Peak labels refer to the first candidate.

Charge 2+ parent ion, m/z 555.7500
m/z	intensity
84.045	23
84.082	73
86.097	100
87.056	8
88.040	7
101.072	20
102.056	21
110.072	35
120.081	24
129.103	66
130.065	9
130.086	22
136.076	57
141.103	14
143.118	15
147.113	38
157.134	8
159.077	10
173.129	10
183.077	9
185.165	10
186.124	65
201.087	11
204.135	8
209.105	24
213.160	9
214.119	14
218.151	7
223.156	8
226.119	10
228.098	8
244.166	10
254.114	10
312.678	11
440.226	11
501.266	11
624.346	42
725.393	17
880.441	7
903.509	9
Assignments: [(147.113, "y1"), (244.166, "y2"), (129.103, "y1-H2O"), (130.086, "y1-NH3"), (102.056, "a1"), (159.077, "a2"), (84.045, "immonium E-H2O"), (84.082, "immonium K-NH3"), (86.097, "immonium L/I"), (88.040, "immonium D"), (136.076, "immonium Y")]
ID: EGYDSIDSPK, probability 0.30
Measured neutral mass: 1109.485 Da

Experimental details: The sample under study is from Mus musculus. Conditions of this sample: strain: NOD; material: pancreatic islets. The protease here was trypsin. MS/MS acquired on timsTOF. Fragments with a clear isotope pattern were recalculated as singly charged ions.